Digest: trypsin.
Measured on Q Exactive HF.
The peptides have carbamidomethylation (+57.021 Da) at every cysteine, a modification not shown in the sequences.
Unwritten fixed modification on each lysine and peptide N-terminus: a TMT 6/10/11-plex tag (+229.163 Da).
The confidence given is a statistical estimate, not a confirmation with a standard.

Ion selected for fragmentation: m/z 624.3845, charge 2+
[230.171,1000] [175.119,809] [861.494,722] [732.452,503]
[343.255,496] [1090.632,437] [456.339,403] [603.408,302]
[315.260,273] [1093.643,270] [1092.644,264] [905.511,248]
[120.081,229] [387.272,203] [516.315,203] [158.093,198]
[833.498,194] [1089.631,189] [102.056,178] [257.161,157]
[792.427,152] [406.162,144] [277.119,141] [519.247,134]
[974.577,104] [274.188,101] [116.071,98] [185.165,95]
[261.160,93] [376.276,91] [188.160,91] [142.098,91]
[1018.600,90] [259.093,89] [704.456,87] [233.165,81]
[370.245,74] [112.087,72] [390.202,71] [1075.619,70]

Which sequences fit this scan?
LLFEELVR - 99%

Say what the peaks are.
| m/z | ion |
|---|---|
| 102.06 | imm E |
| 112.09 | imm R-NH3 |
| 120.08 | imm F |
| 158.09 | y(1)-NH3+ |
| 175.12 | y(1)+ |
| 230.17 | tag ion |
| 233.17 | internal-LF-CO |
| 257.16 | y(2)-NH3+ |
| 259.09 | internal-EE |
| 261.16 | internal-LF |
| 274.19 | y(2)+ |
| 277.12 | internal-FE |
| 315.26 | a(1)+ |
| 343.26 | b(1)+ |
| 370.25 | y(3)-NH3+ |
| 387.27 | y(3)+ |
| 390.20 | internal-LFE |
| 406.16 | internal-FEE |
| 456.34 | b(2)+ |
| 516.32 | y(4)+ |
| 519.25 | internal-LFEE |
| 603.41 | b(3)+ |
| 704.46 | a(4)+ |
| 732.45 | b(4)+ |
| 792.43 | y(6)+ |
| 833.50 | a(5)+ |
| 861.49 | b(5)+ |
| 905.51 | y(7)+ |
| 974.58 | b(6)+ |

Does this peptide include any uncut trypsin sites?
No, none.

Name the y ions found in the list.
y1, y2, y3, y4, y6 and y7.

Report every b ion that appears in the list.
b1, b2, b3, b4, b5 and b6.